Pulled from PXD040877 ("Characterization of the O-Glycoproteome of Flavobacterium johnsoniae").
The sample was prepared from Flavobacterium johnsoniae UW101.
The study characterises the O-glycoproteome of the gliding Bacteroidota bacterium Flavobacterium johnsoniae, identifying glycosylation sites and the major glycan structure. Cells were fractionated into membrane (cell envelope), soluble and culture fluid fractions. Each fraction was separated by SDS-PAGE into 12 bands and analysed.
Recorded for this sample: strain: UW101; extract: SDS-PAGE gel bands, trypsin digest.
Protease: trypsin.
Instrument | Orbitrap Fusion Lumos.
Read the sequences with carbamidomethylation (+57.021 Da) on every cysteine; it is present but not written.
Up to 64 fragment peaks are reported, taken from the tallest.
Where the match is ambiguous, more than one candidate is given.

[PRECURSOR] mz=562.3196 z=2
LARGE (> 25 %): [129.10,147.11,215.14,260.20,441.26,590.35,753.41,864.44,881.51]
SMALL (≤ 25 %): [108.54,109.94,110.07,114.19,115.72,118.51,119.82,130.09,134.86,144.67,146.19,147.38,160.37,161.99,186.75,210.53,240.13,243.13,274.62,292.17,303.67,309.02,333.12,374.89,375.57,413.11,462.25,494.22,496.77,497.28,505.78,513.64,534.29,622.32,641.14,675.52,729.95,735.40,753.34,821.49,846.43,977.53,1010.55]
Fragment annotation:
y(1) +K: 147.11
y(2) +I: 260.20
y(4) +SD: 462.25
y(5) +K: 590.35
y(6) +Y: 753.41
y(7) +K: 881.51
y(7) 2+: 441.26
y(8) +E: 1010.55
y(8) 2+: 505.78
b(2) +IE: 243.13
b(4) +KY: 534.29
b(7) +KSD: 864.44
b(8) +I: 977.53
y(1)-H2O: 129.10
y(1)-NH3: 130.09
y(6)-H2O: 735.40
y(8)-H2O 2+: 496.77
b(7)-H2O: 846.43
a(2): 215.14
internal KY: 292.17
internal YKSD: 494.22
y(8)-H2O 2+ iso1: 497.28
Peptide candidates:
#1 IEKYKSDIK (prob. 99%)
Elemental formula: C51H86N12O16
Share of listed intensity explained: 77%
Species: Flavobacterium johnsoniae
Measured neutral mass: 1122.625 Da